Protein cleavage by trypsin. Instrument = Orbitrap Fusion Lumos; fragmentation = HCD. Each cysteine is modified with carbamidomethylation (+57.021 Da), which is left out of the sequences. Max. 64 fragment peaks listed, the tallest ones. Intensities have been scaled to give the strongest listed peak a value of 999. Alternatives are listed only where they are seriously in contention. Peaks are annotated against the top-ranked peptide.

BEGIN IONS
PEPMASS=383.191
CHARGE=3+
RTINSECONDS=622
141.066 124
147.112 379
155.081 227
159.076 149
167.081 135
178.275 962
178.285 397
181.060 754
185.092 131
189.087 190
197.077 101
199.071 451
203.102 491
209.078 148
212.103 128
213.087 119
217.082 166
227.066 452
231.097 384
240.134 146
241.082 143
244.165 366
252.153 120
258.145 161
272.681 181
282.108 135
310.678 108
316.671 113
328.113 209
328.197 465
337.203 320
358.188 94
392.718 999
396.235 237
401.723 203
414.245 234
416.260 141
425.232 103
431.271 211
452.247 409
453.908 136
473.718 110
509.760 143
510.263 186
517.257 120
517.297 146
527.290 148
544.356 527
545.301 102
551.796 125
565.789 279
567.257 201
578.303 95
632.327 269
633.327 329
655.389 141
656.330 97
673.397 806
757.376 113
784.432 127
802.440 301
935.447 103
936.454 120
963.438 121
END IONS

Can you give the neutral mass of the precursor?
Result 1146.551 Da; calc: (m/z − 1.00728) × 3.

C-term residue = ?
K, that is, lysine.

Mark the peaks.
y1 +K (147.112), y3 +RQ (431.271), y4 +L (544.356), y4(2+) (272.681), y5 +E (673.397), y5(2+) (337.203), y6 +E (802.440), y6(2+) (401.723), y7(2+) +T (452.247), y8(2+) +D (509.760), y2-NH3 (258.145), y3-NH3 (414.245), y5-H2O (655.389), y5-H2O(2+) (328.197), y6-H2O (784.432), y6-H2O(2+) (392.718), b2-H2O (227.066), b3-H2O (328.113), a2 (217.082), int. TE-CO (203.102), int. TE-H2O (213.087), int. TE (231.097), int. ELRQ (527.290)

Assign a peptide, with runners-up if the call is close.
EDTEELRQK 99%

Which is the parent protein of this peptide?
G patch domain-containing protein 8 (GPATCH8, Q9UKJ3, Homo sapiens), residues 106 to 114; it is shared, with other genes numbering 1.

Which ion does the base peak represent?
m/z 392.718: y6-H2O(2+), the last 6 residues (EELRQK), charge 2+ after loss of water.